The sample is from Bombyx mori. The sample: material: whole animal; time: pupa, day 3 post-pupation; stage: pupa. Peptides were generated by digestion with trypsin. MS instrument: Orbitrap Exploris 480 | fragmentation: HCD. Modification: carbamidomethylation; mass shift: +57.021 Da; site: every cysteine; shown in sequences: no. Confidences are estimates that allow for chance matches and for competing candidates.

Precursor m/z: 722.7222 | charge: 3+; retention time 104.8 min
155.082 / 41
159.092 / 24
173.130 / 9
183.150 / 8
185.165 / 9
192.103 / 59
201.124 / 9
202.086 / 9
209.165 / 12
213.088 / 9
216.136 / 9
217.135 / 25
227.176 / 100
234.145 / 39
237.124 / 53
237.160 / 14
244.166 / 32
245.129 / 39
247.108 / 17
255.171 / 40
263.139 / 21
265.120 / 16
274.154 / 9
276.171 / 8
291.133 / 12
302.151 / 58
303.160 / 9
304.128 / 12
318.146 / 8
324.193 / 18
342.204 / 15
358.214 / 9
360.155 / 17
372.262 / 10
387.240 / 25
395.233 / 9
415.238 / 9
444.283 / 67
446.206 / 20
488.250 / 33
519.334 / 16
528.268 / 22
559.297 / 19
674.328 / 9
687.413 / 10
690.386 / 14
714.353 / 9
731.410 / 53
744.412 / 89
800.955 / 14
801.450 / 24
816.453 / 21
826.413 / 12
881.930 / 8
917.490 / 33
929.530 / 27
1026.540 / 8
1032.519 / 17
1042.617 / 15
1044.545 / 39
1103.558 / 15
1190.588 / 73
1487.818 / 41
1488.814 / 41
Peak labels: 234.145 y2 | 444.283 y4 | 687.413 y6 | 816.453 y7 | 929.530 y8 | 1042.617 y9 | 1487.818 y13 | 744.412 y13++ | 800.955 y14++ | 265.120 b2 | 216.136 y2-H2O | 247.108 b2-H2O | 304.128 b3-H2O | 237.124 a2 | 302.151 GPF internal | 318.146 PGY internal | 358.214 PFL internal | 415.238 GPFL internal | 446.206 PGYQ internal | 801.450 y14++ isotope | 1488.814 y13 isotope
Candidates, best first:
1) YTGPFLPGYQLLEKDPISK (prob. 99%)
PTMs: none
Chemical formula: C103H156N22O29
Calculated monoisotopic mass: 2165.1409 Da
Precursor mass error: +1.8 ppm
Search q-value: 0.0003
Protein: 4-hydroxyphenylpyruvate dioxygenase (A0A8R2G765)
Position in protein: 152-170
Organism: Bombyx mori
Stretches of unproven order: Y1-T2, G3-F5, P7-Q10, K14-D15, P16-I17, S18-K19